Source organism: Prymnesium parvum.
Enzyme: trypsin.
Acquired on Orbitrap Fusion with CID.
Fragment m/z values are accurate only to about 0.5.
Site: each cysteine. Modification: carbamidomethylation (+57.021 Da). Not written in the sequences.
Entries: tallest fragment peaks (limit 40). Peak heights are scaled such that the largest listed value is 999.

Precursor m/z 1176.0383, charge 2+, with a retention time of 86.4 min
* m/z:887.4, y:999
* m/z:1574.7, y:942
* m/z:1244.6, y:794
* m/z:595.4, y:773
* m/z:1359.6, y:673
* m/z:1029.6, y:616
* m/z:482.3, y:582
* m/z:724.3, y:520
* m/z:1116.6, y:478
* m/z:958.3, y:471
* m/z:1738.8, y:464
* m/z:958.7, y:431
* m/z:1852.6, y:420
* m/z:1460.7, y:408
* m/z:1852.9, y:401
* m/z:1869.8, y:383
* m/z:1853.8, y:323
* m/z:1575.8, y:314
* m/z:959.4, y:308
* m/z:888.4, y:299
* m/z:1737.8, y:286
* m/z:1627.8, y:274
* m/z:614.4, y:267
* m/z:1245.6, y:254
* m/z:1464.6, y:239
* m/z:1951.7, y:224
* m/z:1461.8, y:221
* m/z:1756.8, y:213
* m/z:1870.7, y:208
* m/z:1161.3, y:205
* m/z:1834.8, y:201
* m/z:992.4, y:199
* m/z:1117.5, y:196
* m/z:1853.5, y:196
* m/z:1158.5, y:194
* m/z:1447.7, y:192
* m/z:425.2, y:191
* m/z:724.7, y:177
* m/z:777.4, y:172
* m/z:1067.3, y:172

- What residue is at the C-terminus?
  Arginine (R).

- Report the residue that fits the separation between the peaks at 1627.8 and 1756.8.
  A difference of 129.0 is observed; it matches glutamate (E), residue mass 129.0.

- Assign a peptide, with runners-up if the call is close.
  ISAQVDYNTDAGSAAYELGYSR (secure)

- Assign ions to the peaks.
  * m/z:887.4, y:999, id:y7
* m/z:1574.7, y:942, id:y15
* m/z:1244.6, y:794, id:y12
* m/z:595.4, y:773, id:y5
* m/z:1359.6, y:673, id:y13
* m/z:1029.6, y:616, id:y9
* m/z:482.3, y:582, id:y4
* m/z:724.3, y:520, id:y6
* m/z:1116.6, y:478, id:y10
* m/z:958.3, y:471, id:y8
* m/z:1738.8, y:464, id:b17-H2O
* m/z:958.7, y:431, id:unknown
* m/z:1852.6, y:420, id:y17
* m/z:1460.7, y:408, id:y14
* m/z:1852.9, y:401, id:unknown
* m/z:1869.8, y:383, id:b18
* m/z:1853.8, y:323, id:unknown
* m/z:1575.8, y:314, id:y15 isotope
* m/z:959.4, y:308, id:unknown
* m/z:888.4, y:299, id:y7 isotope
* m/z:1737.8, y:286, id:y16
* m/z:1627.8, y:274, id:b16
* m/z:614.4, y:267, id:b6
* m/z:1245.6, y:254, id:y12 isotope
* m/z:1464.6, y:239, id:b15
* m/z:1951.7, y:224, id:y18
* m/z:1461.8, y:221, id:y14 isotope
* m/z:1756.8, y:213, id:b17
* m/z:1870.7, y:208, id:b18 isotope
* m/z:1161.3, y:205, id:unknown
* m/z:1834.8, y:201, id:y17-H2O
* m/z:992.4, y:199, id:b9
* m/z:1117.5, y:196, id:y10 isotope
* m/z:1853.5, y:196, id:unknown
* m/z:1158.5, y:194, id:unknown
* m/z:1447.7, y:192, id:b15-NH3
* m/z:425.2, y:191, id:y3
* m/z:724.7, y:177, id:unknown
* m/z:777.4, y:172, id:b7
* m/z:1067.3, y:172, id:unknown